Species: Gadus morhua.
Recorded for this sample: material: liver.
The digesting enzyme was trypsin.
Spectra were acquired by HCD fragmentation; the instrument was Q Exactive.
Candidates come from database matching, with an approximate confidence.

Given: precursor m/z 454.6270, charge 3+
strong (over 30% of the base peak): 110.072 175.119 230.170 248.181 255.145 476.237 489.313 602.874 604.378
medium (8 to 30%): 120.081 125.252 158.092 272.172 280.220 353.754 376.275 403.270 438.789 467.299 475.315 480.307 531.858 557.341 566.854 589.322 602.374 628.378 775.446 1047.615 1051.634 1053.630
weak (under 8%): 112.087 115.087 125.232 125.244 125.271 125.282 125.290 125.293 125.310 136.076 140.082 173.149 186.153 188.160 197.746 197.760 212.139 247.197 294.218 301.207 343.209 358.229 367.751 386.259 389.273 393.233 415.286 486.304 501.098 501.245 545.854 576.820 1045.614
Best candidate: (tmt)-K(tmt)FAATIPR (prob. 0.99)
Calculated monoisotopic mass: 1360.8597 Da
Precursor mass error: -0.4 ppm
Intensity explained: 38%
Bonds covered: 7 of 7
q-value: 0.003
Source protein: phenylalanine 4-monooxygenase (pah, A0A8C5AWH6)
Residues: 367-374
Protein's organism: Gadus morhua
Precursor neutral mass: 1360.859 Da
Order not fixed by the main ion series: none
Peaks accounted for:
175.12,y1
272.17,y2
486.30,y4
557.34,y5
628.38,y6
775.45,y7
294.22,b1 2+
367.75,b2 2+
403.27,b3 2+
438.79,b4 2+
489.31,b5 2+
545.85,b6 2+
158.09,y1-NH3
255.15,y2-NH3
480.31,b5-H2O 2+
112.09,immonium R-NH3
120.08,immonium F
230.17,cleaved tag